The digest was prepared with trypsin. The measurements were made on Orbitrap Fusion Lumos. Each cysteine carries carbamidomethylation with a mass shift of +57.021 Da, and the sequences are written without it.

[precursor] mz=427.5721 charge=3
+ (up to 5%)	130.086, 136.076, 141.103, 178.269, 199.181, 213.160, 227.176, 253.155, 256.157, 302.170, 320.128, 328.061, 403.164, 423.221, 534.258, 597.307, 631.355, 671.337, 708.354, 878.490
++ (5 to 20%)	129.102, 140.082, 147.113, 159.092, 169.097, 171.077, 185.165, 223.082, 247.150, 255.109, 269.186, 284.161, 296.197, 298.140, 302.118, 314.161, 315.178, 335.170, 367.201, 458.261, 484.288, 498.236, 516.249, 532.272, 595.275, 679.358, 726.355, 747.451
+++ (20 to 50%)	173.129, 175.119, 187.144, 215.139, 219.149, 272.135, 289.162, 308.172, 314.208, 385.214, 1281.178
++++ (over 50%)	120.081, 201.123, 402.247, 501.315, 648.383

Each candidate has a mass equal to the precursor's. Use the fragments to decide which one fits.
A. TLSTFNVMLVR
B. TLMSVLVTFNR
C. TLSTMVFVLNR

TLSTMVFVLNR (C).

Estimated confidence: 0.99
Fragment matches: Imm-F 120.08, internal-LS-CO 173.13, y1 175.12, internal-VL-CO 185.17, a2 187.14, internal-LS 201.12, internal-VL 213.16, b2 215.14, y2-NH3 272.14, b3-H2O 284.16, y2 289.16, internal-STM-H2O 302.12, b3 302.17, internal-STM 320.13, y3 402.25, y4-NH3 484.29, y4 501.32, b5-H2O 516.25, b5 534.26, y5-NH3 631.36, y5 648.38, y6 747.45, y7 878.49